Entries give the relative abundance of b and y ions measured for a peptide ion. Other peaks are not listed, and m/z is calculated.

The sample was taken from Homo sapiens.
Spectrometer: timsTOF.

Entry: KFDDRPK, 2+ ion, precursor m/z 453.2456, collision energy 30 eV
244.166, 39 <y2>
400.267, 71 <y3>
506.225, 40 <b4>
515.294, 69 <y4>
630.321, 100 <y5>
662.326, 24 <b5>
759.378, 41 <b6>
777.389, 64 <y6>

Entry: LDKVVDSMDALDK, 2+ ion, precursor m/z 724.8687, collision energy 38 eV
262.140, 62 <y2>
357.213, 76 <b3>
446.261, 65 <y4>
456.282, 100 <b4>
555.350, 99 <b5>
692.328, 92 <y6>
894.387, 56 <y8>
993.456, 53 <y9>
1003.477, 87 <b9>
1092.524, 41 <y10>

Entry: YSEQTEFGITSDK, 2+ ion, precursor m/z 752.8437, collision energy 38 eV
349.172, 73 <y3>
380.145, 100 <b3>
450.219, 83 <y4>
508.204, 72 <b4>
563.304, 73 <y5>
609.251, 55 <b5>
620.325, 69 <y6>
738.294, 39 <b6>
767.393, 73 <y7>
885.362, 56 <b7>
896.436, 65 <y8>
997.484, 44 <y9>
1055.468, 23 <b9>
1125.542, 69 <y10>
1254.585, 18 <y11>

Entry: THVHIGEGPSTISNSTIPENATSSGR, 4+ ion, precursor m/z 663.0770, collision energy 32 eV
319.172, 35 <y3>
387.698, 42 <b7++>
406.204, 48 <y4>
459.717, 35 <y9++>
464.735, 51 <b9++>
475.241, 40 <b4>
507.252, 33 <y5>
508.251, 54 <b10++>
558.775, 38 <b11++>
578.289, 30 <y6>
588.325, 30 <b5>
615.317, 30 <b12++>
645.347, 30 <b6>
658.833, 50 <b13++>
692.332, 24 <y7>
715.855, 43 <b14++>
759.371, 41 <b15++>
774.389, 45 <b7>
809.895, 48 <b16++>
821.375, 19 <y8>
831.411, 36 <b8>
866.437, 34 <b17++>
918.428, 100 <y9>
1031.488, 26 <y21++>
1031.512, 34 <y10>
1132.559, 14 <y11>
1229.627, 17 <b12>

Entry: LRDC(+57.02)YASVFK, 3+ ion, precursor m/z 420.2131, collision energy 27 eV
294.181, 73 <y2>
385.219, 38 <b3>
393.250, 100 <y3>
480.282, 54 <y4>
545.250, 78 <b4>
551.319, 58 <y5>
573.274, 79 <y9++>
708.313, 92 <b5>
779.350, 49 <b6>
866.383, 99 <b7>